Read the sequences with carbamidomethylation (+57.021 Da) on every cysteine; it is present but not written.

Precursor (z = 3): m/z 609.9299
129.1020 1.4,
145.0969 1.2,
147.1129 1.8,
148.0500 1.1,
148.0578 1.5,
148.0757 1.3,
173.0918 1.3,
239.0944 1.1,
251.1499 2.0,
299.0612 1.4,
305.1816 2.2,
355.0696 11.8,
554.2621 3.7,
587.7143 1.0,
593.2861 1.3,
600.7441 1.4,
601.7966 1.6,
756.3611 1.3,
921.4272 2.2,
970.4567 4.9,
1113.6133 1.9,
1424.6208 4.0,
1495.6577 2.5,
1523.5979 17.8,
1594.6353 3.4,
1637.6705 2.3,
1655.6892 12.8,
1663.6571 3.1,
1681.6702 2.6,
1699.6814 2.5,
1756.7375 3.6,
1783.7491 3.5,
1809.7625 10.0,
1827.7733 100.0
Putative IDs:
1. ATCAPQHGAPGPGPADASK with a calcium ion in place of two protons (+37.947 Da); the site is not settled (40%)
Neutral mass: 1826.768 Da
Peaks accounted for: y1-H2O 129.1020, a2 145.0969, y1 147.1129, b2 173.0918, y3 305.1816, y15 1424.6208, y16 1495.6577, b16 1523.5979, b17 1594.6353, y17-H2O 1637.6705, y17 1655.6892, b18-H2O 1663.6571, b18 1681.6702, y18 1756.7375, p 1827.7733

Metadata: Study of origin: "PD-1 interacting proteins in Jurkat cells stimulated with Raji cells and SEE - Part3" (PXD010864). Source organism: Homo sapiens. Sample conditions: strain: Jurkat T cells with Raji B cells; material: cell lysate; extract: Strep-Tactin affinity purification of PD-1 complexes. enzyme=trypsin. Instrument: Orbitrap Fusion Lumos. Charge deconvolution was applied to those fragments whose charge was readable.